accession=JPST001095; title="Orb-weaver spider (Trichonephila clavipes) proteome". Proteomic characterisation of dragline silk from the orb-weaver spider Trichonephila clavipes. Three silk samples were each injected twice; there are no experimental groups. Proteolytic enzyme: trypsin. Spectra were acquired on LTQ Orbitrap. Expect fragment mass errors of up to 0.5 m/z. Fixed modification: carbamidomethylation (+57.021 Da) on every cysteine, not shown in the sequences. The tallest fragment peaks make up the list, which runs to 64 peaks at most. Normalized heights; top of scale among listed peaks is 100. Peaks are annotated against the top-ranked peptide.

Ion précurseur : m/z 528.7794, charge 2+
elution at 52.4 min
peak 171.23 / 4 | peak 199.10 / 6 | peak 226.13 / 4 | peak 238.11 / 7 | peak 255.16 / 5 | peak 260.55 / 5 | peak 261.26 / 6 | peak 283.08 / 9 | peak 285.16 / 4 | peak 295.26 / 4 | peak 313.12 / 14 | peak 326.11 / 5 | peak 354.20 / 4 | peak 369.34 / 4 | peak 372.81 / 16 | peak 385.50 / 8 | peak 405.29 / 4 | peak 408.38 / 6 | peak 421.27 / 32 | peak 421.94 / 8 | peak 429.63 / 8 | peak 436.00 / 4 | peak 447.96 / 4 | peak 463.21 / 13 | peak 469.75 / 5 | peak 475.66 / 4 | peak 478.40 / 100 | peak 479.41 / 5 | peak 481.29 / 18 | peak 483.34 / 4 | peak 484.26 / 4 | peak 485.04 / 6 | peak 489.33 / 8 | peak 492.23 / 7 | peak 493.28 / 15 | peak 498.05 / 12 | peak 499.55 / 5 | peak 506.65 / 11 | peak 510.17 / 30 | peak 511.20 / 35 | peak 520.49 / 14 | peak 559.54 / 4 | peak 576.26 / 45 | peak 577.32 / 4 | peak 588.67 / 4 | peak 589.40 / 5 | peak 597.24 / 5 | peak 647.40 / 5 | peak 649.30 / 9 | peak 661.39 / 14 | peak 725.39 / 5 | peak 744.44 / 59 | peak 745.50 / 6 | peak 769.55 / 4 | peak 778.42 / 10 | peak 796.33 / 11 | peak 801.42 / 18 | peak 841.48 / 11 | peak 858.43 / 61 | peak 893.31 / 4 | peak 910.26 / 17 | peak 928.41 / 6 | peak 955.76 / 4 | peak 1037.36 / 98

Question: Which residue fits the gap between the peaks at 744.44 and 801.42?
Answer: With a residue mass of 57.02, glycine (G) matches the gap of 56.98.

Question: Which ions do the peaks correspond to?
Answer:
  261.26 y2
  576.26 y5
  647.40 y6
  744.44 y7
  372.81 y7²⁺
  801.42 y8
  858.43 y9
  478.40 y10²⁺
  199.10 b2
  313.12 b4
  481.29 b6
  649.30 b8
  796.33 b9
  841.48 y9-NH3
  238.11 b3-H2O
  295.26 b4-H2O
  463.21 b6-H2O
  778.42 b9-H2O
  893.31 b10-NH3
  171.23 a2
  285.16 a4
  577.32 y5 iso1
  745.50 y7 iso1

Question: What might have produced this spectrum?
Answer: {"TPGGPAPAFNK": "99%"}

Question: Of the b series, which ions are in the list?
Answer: b2, b4, b6, b8 and b9.

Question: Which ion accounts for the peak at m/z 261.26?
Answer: It is y2 at m/z 261.26: the last 2 residues (NK), charge 1+.